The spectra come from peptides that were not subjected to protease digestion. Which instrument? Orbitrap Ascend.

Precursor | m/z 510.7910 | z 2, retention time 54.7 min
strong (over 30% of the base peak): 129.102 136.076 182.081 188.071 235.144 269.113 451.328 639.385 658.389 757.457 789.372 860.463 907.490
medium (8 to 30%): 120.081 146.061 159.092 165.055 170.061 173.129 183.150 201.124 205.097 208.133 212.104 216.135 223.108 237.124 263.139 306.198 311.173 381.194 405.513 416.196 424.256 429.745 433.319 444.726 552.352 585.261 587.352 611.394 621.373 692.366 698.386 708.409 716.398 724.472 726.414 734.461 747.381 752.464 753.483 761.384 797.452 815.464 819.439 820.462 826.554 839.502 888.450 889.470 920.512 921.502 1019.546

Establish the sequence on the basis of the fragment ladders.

Neutral mass 1019.567 Da (precursor m/z 510.7910, 2+).

y-ion series, C-terminus onward, starting at 19.018 (water plus a proton):
y1 182.081: +163.063 = Y
y2 269.113: +87.032 = S
y ion 692.366: +423.253 = a gap (residues unknown)
y ion 820.462: +128.096 = K
y ion 907.490: +87.028 = S
MH+ - last y ion: 113.08 = L/I

With a proton (1.007) as the starting point, the b ladder from the N-terminus reads:
b2 201.124: +200.117 = maybe L/I + S, or T + V; order not shown
b ion 639.385: +438.261 = a gap (residues unknown)
b ion 752.464: +113.079 = L/I
b ion 839.502: +87.038 = S
How far from the last b ion to MH+ minus water? 163.06 = Y

b 639.385 plus y 692.366 differs from the neutral mass plus two protons by 310.17 = a gap (residues unknown)

The steps fix LSK<310.17>LSY, where a mass stands for residues that they leave open. Read L as L or I.

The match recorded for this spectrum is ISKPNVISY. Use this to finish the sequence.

PNV accounts for the 310.17 gap (calc. 310.164).
Whole peptide: calculated 1019.565 Da, measured 1019.567.

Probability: 99%
Explained peaks: imm. Y at 136.08 | y2 at 269.11 | b6 at 639.39 | y1 at 182.08 | y8 at 907.49 | b7 at 752.46 | y7 at 820.46 | internal-PNV at 311.17 | b7-H2O at 734.46 | a7 at 724.47 | internal-PNVI at 424.26 | a2 at 173.13 | b6-H2O at 621.37 | b8 at 839.50 | b2 at 201.12 | y6 at 692.37